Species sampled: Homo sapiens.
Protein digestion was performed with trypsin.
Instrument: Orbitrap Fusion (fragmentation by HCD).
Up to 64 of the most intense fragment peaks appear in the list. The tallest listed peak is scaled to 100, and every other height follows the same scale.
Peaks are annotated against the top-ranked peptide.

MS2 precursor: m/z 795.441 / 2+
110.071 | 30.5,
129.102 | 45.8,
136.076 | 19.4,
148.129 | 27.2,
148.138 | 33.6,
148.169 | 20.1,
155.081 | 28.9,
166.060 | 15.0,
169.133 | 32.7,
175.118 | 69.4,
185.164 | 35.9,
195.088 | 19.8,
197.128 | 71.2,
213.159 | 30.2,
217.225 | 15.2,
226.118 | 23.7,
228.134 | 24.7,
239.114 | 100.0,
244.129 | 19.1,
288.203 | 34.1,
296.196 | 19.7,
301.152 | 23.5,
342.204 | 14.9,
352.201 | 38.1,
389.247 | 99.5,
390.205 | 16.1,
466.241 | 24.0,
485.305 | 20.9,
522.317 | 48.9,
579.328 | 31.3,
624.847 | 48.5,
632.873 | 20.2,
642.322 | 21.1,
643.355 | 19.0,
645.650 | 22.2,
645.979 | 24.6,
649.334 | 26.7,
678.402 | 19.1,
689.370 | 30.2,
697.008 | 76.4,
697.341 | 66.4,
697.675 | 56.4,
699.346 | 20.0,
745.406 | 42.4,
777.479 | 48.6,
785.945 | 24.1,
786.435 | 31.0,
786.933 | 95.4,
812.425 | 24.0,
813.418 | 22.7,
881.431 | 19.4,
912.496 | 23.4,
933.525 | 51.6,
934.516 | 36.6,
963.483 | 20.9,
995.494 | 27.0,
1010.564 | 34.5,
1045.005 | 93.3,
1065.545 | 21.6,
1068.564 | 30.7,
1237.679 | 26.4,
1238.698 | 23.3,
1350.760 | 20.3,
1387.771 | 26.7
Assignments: 175.118 (y1 +R) | 288.203 (y2 +I) | 522.317 (y4 +PH) | 678.402 (y5 +R) | 777.479 (y6 +V) | 389.247 (y6++) | 624.847 (y10++) | 689.370 (y11++ +E) | 213.159 (b2 +LV) | 342.204 (b3 +E) | 1068.564 (b9) | 185.164 (a2) | 786.435 (parent-H2O++) | 786.933 (parent-NH3++) | 110.071 (imm. H)
Suggested sequence: LVELNEDVRPHIR (99%)
PTMs: none; Elemental formula: C69H116N22O21; Matched intensity: 30%; Cleavages seen: 7 of 12; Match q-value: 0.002; Protein's organism: Homo sapiens